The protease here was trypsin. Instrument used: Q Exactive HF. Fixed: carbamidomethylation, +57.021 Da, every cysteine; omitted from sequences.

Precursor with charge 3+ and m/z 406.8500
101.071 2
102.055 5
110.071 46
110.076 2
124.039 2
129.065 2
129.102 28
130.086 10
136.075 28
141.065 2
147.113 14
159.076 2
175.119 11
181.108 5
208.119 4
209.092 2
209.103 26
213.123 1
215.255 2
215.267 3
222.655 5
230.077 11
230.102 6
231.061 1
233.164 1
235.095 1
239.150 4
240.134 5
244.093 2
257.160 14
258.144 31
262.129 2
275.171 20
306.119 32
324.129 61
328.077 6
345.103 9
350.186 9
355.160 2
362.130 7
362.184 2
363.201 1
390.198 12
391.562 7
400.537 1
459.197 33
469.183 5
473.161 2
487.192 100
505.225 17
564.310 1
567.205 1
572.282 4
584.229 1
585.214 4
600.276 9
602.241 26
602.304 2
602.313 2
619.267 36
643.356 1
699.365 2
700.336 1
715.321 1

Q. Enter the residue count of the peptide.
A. 10 residues long.

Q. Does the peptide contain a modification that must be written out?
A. No modifications to list.

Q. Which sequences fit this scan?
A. HADYLNDDQK (confidence 0.99)

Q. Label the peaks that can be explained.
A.
ion	m/z
b4	487.192
b3	324.129
H immonium	110.071
y5	619.267
a4	459.197
b3-H2O	306.119
y2-NH3	258.144
y1-H2O	129.102
Y immonium	136.075
b2	209.103
y5-NH3	602.241
y2	275.171
y4	505.225
y1	147.113
y2-H2O	257.160
y3	390.198
internal ND	230.077
y1-NH3	130.086
internal NDD	345.103
b5	600.276
b4-H2O	469.183
a2	181.108
a5	572.282
Q immonium	101.071
internal DQ	244.093
internal NDDQ	473.161
internal DD	231.061
y6-NH3	715.321
b4-H2O++	235.095

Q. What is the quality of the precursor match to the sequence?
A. Theoretical m/z 406.8510; mass error -2.5 ppm.

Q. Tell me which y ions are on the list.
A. y1, y2, y3, y4 and y5.